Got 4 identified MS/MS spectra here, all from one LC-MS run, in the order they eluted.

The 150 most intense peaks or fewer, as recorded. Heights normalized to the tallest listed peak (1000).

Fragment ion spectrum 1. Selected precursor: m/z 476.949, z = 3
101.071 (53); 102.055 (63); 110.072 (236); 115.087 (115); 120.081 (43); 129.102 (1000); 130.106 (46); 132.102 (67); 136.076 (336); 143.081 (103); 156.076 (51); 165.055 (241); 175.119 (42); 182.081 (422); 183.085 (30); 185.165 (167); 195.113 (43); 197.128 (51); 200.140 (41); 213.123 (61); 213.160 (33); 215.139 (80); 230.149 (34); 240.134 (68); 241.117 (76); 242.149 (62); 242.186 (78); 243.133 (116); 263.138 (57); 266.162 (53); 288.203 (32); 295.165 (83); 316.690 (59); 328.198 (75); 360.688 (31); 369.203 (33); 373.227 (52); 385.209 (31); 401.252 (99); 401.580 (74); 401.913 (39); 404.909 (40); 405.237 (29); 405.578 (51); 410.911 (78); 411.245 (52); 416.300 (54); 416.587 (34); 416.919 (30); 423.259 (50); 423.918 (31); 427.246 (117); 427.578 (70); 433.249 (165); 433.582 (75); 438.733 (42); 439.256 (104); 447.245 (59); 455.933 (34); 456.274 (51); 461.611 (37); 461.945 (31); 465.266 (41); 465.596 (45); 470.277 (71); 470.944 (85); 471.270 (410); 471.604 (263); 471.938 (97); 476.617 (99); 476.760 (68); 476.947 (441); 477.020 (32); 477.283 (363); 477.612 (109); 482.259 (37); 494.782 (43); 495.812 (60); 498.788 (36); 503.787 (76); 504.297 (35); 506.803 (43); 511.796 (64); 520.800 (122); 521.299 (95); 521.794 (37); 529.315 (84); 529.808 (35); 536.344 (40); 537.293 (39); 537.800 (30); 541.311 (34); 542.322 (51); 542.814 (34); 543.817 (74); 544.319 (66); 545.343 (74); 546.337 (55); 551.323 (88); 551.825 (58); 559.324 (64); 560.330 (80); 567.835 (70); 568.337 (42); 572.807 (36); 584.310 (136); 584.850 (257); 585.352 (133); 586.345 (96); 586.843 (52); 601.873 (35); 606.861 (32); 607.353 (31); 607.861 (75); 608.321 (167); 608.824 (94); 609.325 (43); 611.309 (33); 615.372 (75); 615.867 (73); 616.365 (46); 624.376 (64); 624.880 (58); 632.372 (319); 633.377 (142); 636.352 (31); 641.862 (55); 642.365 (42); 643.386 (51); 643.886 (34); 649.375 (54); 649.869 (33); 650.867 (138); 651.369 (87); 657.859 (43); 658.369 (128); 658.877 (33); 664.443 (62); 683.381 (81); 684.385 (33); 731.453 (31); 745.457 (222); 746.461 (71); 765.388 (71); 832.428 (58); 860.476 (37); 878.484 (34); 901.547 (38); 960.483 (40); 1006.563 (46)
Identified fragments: 182.081 -> y1 | 295.165 -> y2 | 423.259 -> y3 | 536.344 -> y4 | 664.443 -> y5 | 401.252 -> y6++ | 529.808 -> y8++ | 586.345 -> y9++ | 650.867 -> y10++ | 765.388 -> b6 | 447.245 -> b7++ | 1006.563 -> b8 | 503.787 -> b8++ | 567.835 -> b9++ | 624.376 -> b10++ | 520.800 -> y8-H2O++ | 641.862 -> y10-H2O++ | 240.134 -> b2-H2O | 241.117 -> b2-NH3 | 482.259 -> b4-NH3 | 611.309 -> b5-NH3 | 438.733 -> b7-NH3++ | 494.782 -> b8-H2O++ | 559.324 -> b9-NH3++ | 615.372 -> b10-H2O++ | 230.149 -> a2 | 470.944 -> precursor-H2O+++ | 471.270 -> precursor-NH3+++ | 476.947 -> precursor+++ | 101.071 -> immonium Q | 102.055 -> immonium E | 110.072 -> immonium H | 136.076 -> immonium Y | 183.085 -> y1 isotope | 471.604 -> precursor-NH3+++ isotope | 471.938 -> precursor-NH3+++ 2nd isotope | 477.283 -> precursor+++ isotope | 521.299 -> y8-H2O++ isotope | 568.337 -> b9++ isotope | 586.843 -> y9++ isotope | 615.867 -> b10-H2O++ isotope | 616.365 -> b10-H2O++ 2nd isotope | 624.880 -> b10++ isotope | 642.365 -> y10-H2O++ isotope | 651.369 -> y10++ isotope
Match: KEIQEHKIKIY
ID confidence: fairly confident
Runners-up: none in contention

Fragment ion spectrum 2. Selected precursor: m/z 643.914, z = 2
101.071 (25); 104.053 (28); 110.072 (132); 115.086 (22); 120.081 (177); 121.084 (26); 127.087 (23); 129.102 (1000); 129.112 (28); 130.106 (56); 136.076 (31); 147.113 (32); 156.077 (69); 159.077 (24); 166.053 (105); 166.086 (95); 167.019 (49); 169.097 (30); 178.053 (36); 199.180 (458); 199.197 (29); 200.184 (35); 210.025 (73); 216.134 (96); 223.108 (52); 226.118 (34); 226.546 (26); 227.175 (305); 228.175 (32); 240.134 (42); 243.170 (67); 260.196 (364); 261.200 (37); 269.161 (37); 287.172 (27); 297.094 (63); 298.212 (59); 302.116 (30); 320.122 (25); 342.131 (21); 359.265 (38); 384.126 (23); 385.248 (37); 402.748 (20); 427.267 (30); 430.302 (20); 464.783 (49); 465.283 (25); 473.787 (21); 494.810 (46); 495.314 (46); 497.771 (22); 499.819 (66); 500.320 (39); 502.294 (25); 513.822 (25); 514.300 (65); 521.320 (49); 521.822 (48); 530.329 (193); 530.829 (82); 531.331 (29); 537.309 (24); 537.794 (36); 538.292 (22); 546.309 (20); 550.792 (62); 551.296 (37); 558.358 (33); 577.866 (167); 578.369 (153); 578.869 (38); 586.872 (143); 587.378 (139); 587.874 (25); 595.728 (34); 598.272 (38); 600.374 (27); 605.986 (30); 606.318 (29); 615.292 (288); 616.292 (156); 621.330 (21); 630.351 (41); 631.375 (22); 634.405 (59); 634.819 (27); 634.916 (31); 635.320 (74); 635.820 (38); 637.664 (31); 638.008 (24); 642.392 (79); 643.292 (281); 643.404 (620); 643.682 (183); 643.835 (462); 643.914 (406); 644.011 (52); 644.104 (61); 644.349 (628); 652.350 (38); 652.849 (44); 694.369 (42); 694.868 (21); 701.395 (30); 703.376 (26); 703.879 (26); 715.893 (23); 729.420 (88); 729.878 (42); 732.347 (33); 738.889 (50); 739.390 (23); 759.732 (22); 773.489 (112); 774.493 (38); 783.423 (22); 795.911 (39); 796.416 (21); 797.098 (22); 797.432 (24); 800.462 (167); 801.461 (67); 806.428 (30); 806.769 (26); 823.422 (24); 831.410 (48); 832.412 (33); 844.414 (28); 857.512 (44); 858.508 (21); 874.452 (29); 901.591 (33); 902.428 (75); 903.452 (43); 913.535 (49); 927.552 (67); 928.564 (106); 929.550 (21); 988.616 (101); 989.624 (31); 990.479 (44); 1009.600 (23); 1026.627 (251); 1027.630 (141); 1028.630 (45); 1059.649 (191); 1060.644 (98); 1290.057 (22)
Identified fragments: 260.196 -> y2 | 359.265 -> y3 | 430.302 -> y4 | 558.358 -> y6 | 773.489 -> y8 | 901.591 -> y9 | 988.616 -> y10 | 494.810 -> y10++ | 1059.649 -> y11 | 530.329 -> y11++ | 586.872 -> y12++ | 227.175 -> b2 | 298.212 -> b3 | 385.248 -> b4 | 600.374 -> b6 | 927.552 -> b10 | 1026.627 -> b11 | 513.822 -> b11++ | 577.866 -> b12++ | 243.170 -> y2-NH3 | 521.320 -> y11-H2O++ | 1009.600 -> b11-NH3 | 199.180 -> a2 | 634.405 -> precursor-H2O++ | 269.161 -> internal-ASK-H2O | 287.172 -> internal-ASK | 200.184 -> a2 isotope | 261.200 -> y2 isotope | 495.314 -> y10++ isotope | 521.822 -> y11-H2O++ isotope | 530.829 -> y11++ isotope | 531.331 -> y11++ 2nd isotope | 578.369 -> b12++ isotope | 578.869 -> b12++ 2nd isotope | 587.378 -> y12++ isotope | 587.874 -> y12++ 2nd isotope | 774.493 -> y8 isotope | 928.564 -> b10 isotope | 989.624 -> y10 isotope | 1027.630 -> b11 isotope | 1028.630 -> b11 2nd isotope | 1060.644 -> y11 isotope
Match: LLASKSKGAAVKL as its M+1 isotope
ID confidence: confident
Runners-up: none in contention

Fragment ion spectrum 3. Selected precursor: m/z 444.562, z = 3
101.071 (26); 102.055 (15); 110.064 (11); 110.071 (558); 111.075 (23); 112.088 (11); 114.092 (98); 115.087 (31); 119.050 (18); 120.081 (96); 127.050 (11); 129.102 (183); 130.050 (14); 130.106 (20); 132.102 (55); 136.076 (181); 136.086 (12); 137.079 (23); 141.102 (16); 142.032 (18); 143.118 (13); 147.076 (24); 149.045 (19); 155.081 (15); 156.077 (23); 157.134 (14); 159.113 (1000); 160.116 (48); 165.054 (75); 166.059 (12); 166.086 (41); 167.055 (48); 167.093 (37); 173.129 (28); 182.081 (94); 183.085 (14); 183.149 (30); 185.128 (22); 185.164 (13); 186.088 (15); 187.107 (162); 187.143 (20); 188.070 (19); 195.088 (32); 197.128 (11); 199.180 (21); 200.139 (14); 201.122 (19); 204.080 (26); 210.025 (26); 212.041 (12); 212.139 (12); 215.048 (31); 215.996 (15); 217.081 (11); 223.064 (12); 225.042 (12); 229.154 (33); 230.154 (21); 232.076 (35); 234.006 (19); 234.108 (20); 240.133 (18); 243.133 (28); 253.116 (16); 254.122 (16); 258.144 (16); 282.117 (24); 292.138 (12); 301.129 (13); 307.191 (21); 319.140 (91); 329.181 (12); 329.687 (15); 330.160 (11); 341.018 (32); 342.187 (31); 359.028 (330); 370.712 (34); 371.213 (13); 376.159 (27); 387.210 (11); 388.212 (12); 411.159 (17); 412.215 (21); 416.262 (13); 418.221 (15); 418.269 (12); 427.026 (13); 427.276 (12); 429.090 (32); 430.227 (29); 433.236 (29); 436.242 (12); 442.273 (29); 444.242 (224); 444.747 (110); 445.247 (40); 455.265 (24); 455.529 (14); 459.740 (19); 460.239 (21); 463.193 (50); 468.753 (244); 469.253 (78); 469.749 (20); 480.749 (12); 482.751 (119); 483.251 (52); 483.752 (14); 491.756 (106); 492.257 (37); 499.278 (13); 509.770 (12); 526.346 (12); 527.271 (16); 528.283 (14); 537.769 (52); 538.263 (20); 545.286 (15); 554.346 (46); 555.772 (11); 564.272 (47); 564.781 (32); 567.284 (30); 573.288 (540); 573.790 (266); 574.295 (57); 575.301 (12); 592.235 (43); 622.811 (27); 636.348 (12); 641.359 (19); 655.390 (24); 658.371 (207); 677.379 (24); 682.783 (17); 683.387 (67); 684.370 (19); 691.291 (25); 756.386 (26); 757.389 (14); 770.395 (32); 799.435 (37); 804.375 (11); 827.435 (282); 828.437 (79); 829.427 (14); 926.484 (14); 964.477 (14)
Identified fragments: 182.081 -> y1 | 319.140 -> y2 | 376.159 -> y3 | 463.193 -> y4 | 592.235 -> y5 | 480.749 -> y8++ | 537.769 -> y9++ | 573.288 -> y10++ | 187.107 -> b2 | 258.144 -> b3 | 528.283 -> b5 | 301.129 -> y2-H2O | 240.133 -> b3-H2O | 567.284 -> b11-NH3++ | 159.113 -> a2 | 167.093 -> internal-GH-CO | 186.088 -> internal-AN | 195.088 -> internal-GH | 217.081 -> internal-ES | 282.117 -> internal-SGH | 342.187 -> internal-ANR | 411.159 -> internal-ESGH | 102.055 -> immonium E | 110.071 -> immonium H | 112.088 -> immonium R-NH3 | 136.076 -> immonium Y | 111.075 -> immonium H isotope | 137.079 -> immonium Y isotope | 160.116 -> a2 isotope | 183.085 -> y1 isotope | 573.790 -> y10++ isotope | 574.295 -> y10++ 2nd isotope
Match: SVANRLVESGHY
ID confidence: confident
Runners-up: none in contention

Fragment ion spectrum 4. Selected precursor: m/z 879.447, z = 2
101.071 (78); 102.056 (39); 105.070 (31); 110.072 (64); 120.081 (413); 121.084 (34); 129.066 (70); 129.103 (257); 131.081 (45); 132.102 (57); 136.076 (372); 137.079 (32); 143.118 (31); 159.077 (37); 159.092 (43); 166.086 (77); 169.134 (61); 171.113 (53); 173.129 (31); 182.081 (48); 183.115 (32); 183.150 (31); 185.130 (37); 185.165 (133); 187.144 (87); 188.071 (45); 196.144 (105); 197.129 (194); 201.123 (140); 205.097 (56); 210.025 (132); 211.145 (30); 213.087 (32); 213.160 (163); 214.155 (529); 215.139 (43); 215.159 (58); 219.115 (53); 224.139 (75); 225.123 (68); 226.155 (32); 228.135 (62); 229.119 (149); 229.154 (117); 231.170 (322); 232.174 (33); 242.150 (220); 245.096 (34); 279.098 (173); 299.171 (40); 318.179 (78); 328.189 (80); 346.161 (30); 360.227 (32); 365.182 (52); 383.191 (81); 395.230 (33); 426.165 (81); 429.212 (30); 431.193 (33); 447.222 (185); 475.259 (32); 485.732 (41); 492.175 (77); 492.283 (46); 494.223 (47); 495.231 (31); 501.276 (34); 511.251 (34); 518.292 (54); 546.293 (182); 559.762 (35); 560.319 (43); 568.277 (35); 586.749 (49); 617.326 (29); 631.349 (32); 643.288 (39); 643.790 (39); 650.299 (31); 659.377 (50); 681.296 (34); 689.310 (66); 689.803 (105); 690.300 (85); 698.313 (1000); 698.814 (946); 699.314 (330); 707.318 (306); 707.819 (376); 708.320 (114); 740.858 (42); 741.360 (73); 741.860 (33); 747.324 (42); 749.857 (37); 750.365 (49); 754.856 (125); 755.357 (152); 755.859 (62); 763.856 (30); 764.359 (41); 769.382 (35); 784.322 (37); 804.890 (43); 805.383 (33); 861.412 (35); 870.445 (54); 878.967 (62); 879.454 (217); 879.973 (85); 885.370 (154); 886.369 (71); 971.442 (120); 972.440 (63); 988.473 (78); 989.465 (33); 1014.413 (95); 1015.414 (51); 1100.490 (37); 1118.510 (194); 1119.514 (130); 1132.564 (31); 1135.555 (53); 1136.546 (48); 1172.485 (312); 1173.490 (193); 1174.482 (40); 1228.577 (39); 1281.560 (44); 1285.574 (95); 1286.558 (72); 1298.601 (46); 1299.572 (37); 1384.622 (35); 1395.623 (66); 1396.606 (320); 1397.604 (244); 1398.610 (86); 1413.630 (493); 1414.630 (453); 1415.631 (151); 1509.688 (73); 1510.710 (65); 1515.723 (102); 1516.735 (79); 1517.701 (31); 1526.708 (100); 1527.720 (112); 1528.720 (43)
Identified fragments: 132.102 -> y1 | 231.170 -> y2 | 1515.723 -> y13 | 242.150 -> b2 | 299.171 -> b3 | 988.473 -> b9 | 568.277 -> b10++ | 1298.601 -> b11 | 1413.630 -> b12 | 707.318 -> b12++ | 1526.708 -> b13 | 763.856 -> b13++ | 213.160 -> y2-H2O | 749.857 -> y13-NH3++ | 224.139 -> b2-H2O | 225.123 -> b2-NH3 | 383.191 -> b4-NH3 | 511.251 -> b5-H2O | 769.382 -> b7-NH3 | 971.442 -> b9-NH3 | 485.732 -> b9-H2O++ | 1118.510 -> b10-NH3 | 559.762 -> b10-NH3++ | 1395.623 -> b12-H2O | 1396.606 -> b12-NH3 | 698.313 -> b12-H2O++ | 1509.688 -> b13-NH3 | 754.856 -> b13-H2O++ | 101.071 -> a1 | 214.155 -> a2 | 131.081 -> internal-GT-CO | 143.118 -> internal-IG-CO | 159.077 -> internal-GT | 171.113 -> internal-IG | 201.123 -> internal-DI-CO | 229.119 -> internal-DI | 279.098 -> internal-YD | 328.189 -> internal-DIV | 426.165 -> internal-DFY | 102.056 -> immonium E | 120.081 -> immonium F | 136.076 -> immonium Y | 121.084 -> immonium F isotope | 137.079 -> immonium Y isotope | 215.159 -> a2 isotope | 232.174 -> y2 isotope | 698.814 -> b12-H2O++ isotope | 699.314 -> b12-H2O++ 2nd isotope | 707.819 -> b12++ isotope | 708.320 -> b12++ 2nd isotope | 750.365 -> y13-NH3++ isotope | 755.357 -> b13-H2O++ isotope | 755.859 -> b13-H2O++ 2nd isotope | 764.359 -> b13++ isotope | 972.440 -> b9-NH3 isotope | 1119.514 -> b10-NH3 isotope | 1397.604 -> b12-NH3 isotope | 1398.610 -> b12-NH3 2nd isotope | 1414.630 -> b12 isotope | 1415.631 -> b12 2nd isotope | 1516.735 -> y13 isotope | 1527.720 -> b13 isotope | 1528.720 -> b13 2nd isotope
Match: QIGTETRSDFYDIVL as its M+1 isotope
ID confidence: confident
Runners-up: none in contention

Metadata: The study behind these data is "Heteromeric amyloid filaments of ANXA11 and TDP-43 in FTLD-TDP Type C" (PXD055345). Sample origin: Homo sapiens. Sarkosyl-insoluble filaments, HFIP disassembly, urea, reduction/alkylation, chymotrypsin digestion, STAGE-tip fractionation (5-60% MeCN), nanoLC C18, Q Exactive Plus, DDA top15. Recorded for this sample: material: prefrontal cortex, sarkosyl-insoluble filament extract; clinical group: FTLD-TDP type C; extract: sarkosyl-insoluble, chymotrypsin digest; fraction: 3. Digested with chymotrypsin. Instrument used: Q Exactive Plus. Fragmentation used: HCD.